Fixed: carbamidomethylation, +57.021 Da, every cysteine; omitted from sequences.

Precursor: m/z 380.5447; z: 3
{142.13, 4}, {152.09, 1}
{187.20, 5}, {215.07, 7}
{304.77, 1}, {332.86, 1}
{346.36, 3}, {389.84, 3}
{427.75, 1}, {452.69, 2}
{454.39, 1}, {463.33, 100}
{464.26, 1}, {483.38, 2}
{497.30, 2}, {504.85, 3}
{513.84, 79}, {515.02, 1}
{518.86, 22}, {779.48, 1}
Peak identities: 389.84 = y6++; 463.33 = y7++ +F; 513.84 = y8++ +T; 215.07 = b2 +IT; 779.48 = b6; 497.30 = b8++ +VD; 504.85 = y8-H2O++; 187.20 = a2
Interpretation: ITFNFRVDK
Posterior probability: 0.99
PTMs: none
Precursor mass error: -1.1 ppm
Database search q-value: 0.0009
Order taken from the database: N4-R6, V7-D8

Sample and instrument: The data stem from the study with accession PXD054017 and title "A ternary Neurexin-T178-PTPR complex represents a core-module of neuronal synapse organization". The study's record names Mus musculus and Rattus norvegicus. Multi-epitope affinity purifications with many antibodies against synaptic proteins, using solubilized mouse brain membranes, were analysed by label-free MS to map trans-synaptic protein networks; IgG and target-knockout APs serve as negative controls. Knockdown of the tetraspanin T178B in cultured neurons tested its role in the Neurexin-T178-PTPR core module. Experimental condition: material: brain membrane fraction; treatment: affinity purification with anti-NRX1A; method: Orbitrap Elite, CID top10. Proteolytic enzyme: trypsin. Fragmented using CID. The fragment scans are low resolution (about ±0.5 m/z).